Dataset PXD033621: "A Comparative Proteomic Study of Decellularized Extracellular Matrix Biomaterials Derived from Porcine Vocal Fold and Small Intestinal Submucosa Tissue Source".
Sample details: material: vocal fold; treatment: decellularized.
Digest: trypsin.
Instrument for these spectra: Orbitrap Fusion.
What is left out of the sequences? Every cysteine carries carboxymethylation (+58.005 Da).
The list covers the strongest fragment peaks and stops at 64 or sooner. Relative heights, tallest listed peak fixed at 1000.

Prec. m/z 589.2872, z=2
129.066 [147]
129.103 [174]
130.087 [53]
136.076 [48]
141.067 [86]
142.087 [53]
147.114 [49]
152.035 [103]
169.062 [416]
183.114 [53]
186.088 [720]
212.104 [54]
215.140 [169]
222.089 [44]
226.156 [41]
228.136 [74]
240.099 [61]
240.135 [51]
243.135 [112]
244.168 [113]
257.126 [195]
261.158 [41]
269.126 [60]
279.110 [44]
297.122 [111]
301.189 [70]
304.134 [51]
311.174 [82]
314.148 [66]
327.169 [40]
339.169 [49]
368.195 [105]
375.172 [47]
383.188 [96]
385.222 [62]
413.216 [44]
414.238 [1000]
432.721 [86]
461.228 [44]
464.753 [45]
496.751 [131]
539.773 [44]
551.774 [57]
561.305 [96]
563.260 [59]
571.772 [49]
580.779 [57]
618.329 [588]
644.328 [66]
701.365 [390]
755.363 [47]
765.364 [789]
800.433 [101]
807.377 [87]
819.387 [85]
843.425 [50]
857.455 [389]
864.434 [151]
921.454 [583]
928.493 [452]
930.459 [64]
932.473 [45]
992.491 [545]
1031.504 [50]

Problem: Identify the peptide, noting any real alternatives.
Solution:
1. GQAGVM(+15.99)GFP(+15.99)GPK: probable, 90%

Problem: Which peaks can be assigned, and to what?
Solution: y1 147.114, y2 244.168, y3 301.189, y4 414.238, y5 561.305, y6 618.329, y7 765.364, y7 2+ 383.188, y8 864.434, y8 2+ 432.721, y9 921.454, y9 2+ 461.228, y10 992.491, y10 2+ 496.751, b2 186.088, b3 257.126, b4 314.148, b5 413.216, y1-H2O 129.103, y1-NH3 130.087, y2-H2O 226.156, y7-CH4SO 701.365, y8-CH4SO 800.433, y9-CH4SO 857.455, y10-CH4SO 928.493, y10-CH4SO 2+ 464.753, b2-NH3 169.062, b3-NH3 240.099, b4-NH3 297.122, a5 385.222, precursor-NH3 2+ 580.779, internal-AG 129.066, internal-AGV 228.136, internal-GVM(+15.99) 304.134, internal-AGVM(+15.99) 375.172

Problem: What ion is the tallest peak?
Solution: m/z 414.238 is labelled y4, which refers to the last 4 residues (PGPK), charge 1+.